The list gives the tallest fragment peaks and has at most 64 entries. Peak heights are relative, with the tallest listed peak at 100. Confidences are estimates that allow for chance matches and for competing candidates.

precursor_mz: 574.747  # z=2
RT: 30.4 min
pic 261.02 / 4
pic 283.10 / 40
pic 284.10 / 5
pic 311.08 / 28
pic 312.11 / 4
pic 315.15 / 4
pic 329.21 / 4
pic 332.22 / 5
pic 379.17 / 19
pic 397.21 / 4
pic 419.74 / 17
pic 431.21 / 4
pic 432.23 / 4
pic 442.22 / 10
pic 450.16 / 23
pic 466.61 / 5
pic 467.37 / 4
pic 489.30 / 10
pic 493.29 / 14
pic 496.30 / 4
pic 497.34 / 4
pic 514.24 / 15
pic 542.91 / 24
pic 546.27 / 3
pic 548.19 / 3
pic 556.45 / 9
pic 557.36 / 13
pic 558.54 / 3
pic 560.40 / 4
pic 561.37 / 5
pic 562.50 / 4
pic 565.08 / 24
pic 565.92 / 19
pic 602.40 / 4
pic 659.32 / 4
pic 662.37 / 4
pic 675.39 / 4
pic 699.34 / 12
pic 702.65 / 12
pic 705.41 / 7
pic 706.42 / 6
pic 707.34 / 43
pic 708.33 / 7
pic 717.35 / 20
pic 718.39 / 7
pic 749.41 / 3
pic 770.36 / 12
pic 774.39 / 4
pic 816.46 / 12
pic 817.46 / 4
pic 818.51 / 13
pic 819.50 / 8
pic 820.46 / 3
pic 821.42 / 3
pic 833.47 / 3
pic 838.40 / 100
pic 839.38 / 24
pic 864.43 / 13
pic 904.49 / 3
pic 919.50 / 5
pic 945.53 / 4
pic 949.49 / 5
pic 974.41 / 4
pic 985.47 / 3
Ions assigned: 379.17 y3 | 450.16 y4 | 707.34 y6 | 838.40 y7 | 419.74 y7++ | 985.47 y8 | 493.29 y8++ | 311.08 b2 | 442.22 b3 | 699.34 b5 | 770.36 b6 | 974.41 b8 | 561.37 y5-NH3 | 283.10 a2 | 708.33 y6 iso1 | 839.38 y7 iso1
Interpretation: YFMEQAGM(ox)R, 0.99
Mods: oxidation on M8; Chemical formula: C49H73N13O15S2; Calculated mass: 1147.4791 Da; Intensity explained: 52%; Neutral mass: 1147.479 Da; Stretches of unproven order: E4-Q5, G7-M8

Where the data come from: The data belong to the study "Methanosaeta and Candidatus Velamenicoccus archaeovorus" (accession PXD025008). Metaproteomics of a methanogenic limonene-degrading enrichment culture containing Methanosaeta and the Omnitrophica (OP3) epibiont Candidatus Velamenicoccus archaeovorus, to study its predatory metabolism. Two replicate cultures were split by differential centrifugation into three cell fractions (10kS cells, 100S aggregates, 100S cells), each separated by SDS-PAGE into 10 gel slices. Sample details: run type: fraction series; organism: Methanosaeta and Candidatus Velamenicoccus archaeovorus (enrichment culture); material: cells; medium: methanogenic medium with limonene as carbon source; extract: 10 000 S pellet (10kS cells); fraction: gel slice 02. Proteins were cut into peptides with trypsin. Data were collected with CID fragmentation on LTQ Orbitrap Velos. Fragment tolerance: 0.5 m/z.